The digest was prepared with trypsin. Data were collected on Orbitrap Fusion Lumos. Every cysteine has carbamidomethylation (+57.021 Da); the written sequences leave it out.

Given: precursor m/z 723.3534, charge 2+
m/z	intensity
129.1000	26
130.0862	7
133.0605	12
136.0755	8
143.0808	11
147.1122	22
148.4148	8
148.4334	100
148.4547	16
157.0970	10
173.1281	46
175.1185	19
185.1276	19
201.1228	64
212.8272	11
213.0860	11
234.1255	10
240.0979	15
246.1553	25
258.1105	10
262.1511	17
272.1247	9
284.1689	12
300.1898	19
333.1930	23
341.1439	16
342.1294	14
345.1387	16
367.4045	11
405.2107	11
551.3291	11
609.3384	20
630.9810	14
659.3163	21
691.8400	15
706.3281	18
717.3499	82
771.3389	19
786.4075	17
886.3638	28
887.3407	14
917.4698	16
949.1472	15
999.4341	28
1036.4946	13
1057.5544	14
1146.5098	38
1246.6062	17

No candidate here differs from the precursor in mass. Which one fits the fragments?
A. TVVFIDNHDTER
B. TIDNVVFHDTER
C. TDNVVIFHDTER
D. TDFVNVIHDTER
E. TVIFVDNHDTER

Pick A, TVVFIDNHDTER. Matches (b and y ions) = 8 for A, 2 for B, 2 for C, 2 for D and 5 for E.

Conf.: very high
Interpreted peaks: y1 +R at 175.1185 | y3 +TE at 405.2107 | y6 +NHD at 771.3389 | y7 +D at 886.3638 | y8 +I at 999.4341 | y9 +F at 1146.5098 | b2 +TV at 201.1228 | b3 +V at 300.1898 | a2 at 173.1281